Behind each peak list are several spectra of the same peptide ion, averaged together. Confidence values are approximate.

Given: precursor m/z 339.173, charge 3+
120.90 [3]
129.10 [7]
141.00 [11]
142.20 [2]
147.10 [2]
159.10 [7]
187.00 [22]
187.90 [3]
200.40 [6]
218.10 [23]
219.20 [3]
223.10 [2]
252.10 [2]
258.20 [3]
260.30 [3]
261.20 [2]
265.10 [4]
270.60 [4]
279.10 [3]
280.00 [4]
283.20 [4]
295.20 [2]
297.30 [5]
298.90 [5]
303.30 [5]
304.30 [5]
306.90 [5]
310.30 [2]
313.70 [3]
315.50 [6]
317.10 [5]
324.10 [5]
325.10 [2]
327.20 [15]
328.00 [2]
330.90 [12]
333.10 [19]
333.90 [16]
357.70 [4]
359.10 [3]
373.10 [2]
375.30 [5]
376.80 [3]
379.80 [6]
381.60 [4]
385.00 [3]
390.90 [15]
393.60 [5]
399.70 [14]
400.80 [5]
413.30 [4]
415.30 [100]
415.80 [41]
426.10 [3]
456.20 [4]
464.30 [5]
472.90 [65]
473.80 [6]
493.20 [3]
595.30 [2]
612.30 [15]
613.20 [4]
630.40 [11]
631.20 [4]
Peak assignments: y1 (147.10), b2 (187.00), y2 (218.10), y3 (333.10), b8-H2O^2+ (390.90), b8^2+ (399.70), y8^2+ (415.30), y9^2+ (472.90), b6 (612.30), y6 (630.40)
First choice: ADAKPEADAK
Certainty: 99%
Calculated mass: 1014.4982 Da
Intensity explained: 50%
Bonds covered: 7 of 9
Protein: FKBP-type peptidyl-prolyl cis-trans isomerase FkpA (fkpA, P45523)
Position in protein: 254-263
Species: Escherichia coli
Order not fixed by the main ion series: A3-K4, P5-E6

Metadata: organism=Escherichia coli. Fragmentation mode: CID. MS2 resolution: low (0.5 m/z tolerance).